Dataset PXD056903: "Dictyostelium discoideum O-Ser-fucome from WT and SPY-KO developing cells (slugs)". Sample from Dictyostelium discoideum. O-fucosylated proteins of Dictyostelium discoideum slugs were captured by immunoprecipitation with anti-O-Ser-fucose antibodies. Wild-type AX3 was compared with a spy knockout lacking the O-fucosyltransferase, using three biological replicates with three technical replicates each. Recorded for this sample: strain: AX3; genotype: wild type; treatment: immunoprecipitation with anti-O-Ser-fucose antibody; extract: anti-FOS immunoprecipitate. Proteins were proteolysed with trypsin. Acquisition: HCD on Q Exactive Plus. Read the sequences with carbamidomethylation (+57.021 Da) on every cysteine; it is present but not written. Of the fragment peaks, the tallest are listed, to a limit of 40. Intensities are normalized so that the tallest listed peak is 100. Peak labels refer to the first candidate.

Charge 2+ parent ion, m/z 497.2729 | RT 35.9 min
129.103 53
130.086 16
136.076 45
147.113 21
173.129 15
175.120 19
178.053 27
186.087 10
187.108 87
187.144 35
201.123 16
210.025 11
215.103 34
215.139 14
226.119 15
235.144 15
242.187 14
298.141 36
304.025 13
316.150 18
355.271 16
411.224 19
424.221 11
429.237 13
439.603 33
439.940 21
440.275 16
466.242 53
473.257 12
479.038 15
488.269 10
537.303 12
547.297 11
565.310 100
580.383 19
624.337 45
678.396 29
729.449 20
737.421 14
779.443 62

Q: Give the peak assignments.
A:
175.120 → y1 +R
466.242 → y4 +GFS
565.310 → y5 +V
678.396 → y6 +I
779.443 → y7 +T
215.103 → b2 +DV
316.150 → b3 +T
429.237 → b4 +I
547.297 → y5-18
298.141 → b3-18
411.224 → b4-18
187.108 → a2
488.269 → precursor-18^2
173.129 → int. VT-28
187.144 → int. TI-28
201.123 → int. VT
215.139 → int. TI

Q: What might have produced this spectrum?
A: DVTIVGFSR
Estimated probability: 99%